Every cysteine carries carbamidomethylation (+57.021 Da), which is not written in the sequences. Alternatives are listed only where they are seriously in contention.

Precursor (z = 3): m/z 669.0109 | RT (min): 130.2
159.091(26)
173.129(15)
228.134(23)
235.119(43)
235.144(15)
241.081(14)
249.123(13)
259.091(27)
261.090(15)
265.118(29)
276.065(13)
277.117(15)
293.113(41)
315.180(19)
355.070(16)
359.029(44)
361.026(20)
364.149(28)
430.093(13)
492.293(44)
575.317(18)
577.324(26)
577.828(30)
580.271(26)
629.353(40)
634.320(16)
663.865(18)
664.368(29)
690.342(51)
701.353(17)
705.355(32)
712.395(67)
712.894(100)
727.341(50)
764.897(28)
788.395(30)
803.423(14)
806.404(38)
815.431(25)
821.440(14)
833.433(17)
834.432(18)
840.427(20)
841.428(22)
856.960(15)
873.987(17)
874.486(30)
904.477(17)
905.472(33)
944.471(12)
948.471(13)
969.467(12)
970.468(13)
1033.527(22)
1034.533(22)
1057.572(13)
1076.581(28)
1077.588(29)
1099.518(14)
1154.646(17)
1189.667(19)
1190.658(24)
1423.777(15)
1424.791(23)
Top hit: YEALKDLDLEWHFIGR, probability 0.99
Chemical formula: C94H137N23O26
Calculated monoisotopic mass: 2004.0105 Da
Explained intensity: 24%
Bonds covered: 9 of 15
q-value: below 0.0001
Protein: Pyridoxal phosphate homeostasis protein (aq_274, O66631)
Protein positions: 65-80
Identified fragments: 492.293 y4, 629.353 y5, 315.180 y5++, 815.431 y6, 944.471 y7, 1057.572 y8, 764.897 y12++, 821.440 y13++, 856.960 y14++, 293.113 b2, 364.149 b3, 833.433 b7, 948.471 b8, 265.118 a2, 159.091 Imm-W, 834.432 b7 isotope
Another precursor seems to contribute: KGDYLGATVQVIPHITEEIKESIK (4+), giving 634.320 b6, 705.355 b7, 806.404 b8, 905.472 b9, 1033.527 b10, 1076.581 y9, 1189.667 y10, 1423.777 y12

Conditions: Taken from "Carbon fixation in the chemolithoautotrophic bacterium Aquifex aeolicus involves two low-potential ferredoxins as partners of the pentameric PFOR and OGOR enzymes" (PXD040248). Taxon: Aquifex aeolicus. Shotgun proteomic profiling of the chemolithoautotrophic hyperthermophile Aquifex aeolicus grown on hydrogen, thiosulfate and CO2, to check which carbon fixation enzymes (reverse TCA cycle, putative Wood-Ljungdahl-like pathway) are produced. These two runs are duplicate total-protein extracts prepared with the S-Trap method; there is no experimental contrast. Sample conditions: strain: VF5; material: cells; medium: SME mineral medium with H2/CO2 and thiosulfate; time: late exponential phase; extract: soluble fraction. Enzyme: trypsin. The measurements used Q Exactive as the mass spectrometer and HCD for fragmentation.